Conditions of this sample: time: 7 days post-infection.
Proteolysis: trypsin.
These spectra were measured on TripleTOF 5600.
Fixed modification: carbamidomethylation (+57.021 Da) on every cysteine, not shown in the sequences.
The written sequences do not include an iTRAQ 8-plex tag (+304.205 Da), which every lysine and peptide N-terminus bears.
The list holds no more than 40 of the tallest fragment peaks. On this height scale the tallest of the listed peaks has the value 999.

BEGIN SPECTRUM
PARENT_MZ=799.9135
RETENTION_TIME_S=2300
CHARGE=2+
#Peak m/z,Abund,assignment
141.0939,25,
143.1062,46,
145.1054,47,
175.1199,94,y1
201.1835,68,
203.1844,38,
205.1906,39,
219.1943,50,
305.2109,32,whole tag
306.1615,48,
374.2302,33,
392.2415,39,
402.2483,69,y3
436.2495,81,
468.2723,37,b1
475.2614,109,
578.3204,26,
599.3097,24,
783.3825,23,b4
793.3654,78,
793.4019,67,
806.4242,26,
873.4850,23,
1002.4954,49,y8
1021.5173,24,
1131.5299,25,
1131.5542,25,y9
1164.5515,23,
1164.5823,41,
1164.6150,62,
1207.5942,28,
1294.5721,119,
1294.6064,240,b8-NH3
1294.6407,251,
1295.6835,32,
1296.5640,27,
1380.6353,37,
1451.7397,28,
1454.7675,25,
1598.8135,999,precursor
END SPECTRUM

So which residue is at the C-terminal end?
Arginine (R).

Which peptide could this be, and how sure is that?
YEGEWLDNLR (90%)

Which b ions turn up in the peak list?
b1 and b4.

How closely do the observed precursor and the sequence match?
The mass error is +5.1 ppm, as the calculated m/z is 799.9094.

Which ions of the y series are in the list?
y1, y3, y8 and y9.